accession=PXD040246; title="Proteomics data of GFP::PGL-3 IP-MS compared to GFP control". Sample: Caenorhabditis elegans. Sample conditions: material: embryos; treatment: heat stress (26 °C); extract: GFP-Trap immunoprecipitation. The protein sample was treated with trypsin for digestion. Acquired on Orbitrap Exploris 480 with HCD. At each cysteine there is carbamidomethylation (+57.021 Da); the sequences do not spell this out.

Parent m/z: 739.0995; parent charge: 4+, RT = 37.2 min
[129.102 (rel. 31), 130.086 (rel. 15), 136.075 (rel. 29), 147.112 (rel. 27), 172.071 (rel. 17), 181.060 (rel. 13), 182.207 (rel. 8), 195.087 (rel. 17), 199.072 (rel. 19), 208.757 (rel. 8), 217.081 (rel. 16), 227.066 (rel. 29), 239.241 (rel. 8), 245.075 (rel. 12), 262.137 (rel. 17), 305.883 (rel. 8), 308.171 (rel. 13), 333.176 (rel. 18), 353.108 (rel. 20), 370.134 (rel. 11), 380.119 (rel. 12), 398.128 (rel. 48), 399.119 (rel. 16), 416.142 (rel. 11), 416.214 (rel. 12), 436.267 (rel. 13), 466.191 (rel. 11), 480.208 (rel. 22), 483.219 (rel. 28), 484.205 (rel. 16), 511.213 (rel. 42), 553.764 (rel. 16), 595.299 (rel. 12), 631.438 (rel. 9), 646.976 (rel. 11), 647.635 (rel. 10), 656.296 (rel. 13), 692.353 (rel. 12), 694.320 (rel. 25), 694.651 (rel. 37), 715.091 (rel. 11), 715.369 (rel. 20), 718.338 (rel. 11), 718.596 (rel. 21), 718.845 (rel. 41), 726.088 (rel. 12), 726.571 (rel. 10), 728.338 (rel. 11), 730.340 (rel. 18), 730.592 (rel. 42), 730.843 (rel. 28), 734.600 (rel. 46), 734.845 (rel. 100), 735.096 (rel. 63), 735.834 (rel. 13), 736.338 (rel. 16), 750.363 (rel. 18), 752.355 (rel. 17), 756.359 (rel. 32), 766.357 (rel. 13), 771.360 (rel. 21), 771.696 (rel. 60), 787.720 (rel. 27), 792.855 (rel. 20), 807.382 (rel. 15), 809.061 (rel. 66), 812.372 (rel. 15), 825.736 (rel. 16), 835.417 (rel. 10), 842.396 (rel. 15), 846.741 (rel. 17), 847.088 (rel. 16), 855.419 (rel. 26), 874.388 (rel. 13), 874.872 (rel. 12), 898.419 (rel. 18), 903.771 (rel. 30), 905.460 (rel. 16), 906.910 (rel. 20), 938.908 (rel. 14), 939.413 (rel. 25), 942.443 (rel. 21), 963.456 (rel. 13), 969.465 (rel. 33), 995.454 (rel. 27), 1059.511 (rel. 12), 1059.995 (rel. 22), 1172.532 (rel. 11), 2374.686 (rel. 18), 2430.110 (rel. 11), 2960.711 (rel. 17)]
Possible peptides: {"EDGNILGHKLEYNYNSHNVYIM(ox)ADK": "almost certain"}
Mods: oxidation on M22; Molecular formula: C129H193N35O43S; Monoisotopic mass: 2952.3712 Da; Backbone bonds with an ion: 19 of 24; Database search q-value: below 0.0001; Protein match: Green fluorescent protein (GFP, P42212)
Explained peaks:
parent-NH3++++: 734.845
y20+++: 809.061
parent-NH3++++ iso1: 735.096
b4-H2O: 398.128
parent-H2O++++: 734.600
b5-H2O: 511.213
y8: 969.465
y6: 756.359
y1-H2O: 129.102
y23+++: 903.771
b2-H2O: 227.066
immonium Y: 136.075
y16++: 995.454
y1: 147.112
y7: 855.419
y15++ iso1: 939.413
y4: 480.208
y19+++: 771.360
y13++: 792.855
y15-CH4SO++: 906.910
y3: 333.176
y18+++: 752.355
y2: 262.137
internal GN: 172.071
y21+++: 846.741
internal GH: 195.087
y12++ iso1: 736.338
b4-NH3: 399.119
y9++: 553.764
a2: 217.081
y1-NH3: 130.086
y15++: 938.908
y14++: 874.388
internal LGHK: 436.267
y12++: 735.834
y16-CH4SO++: 963.456
internal LGH: 308.171
b2: 245.075
y4-CH4SO: 416.214
y17++: 1059.511
b11-NH3++: 595.299
b4: 416.142
b20-NH3++: 1172.532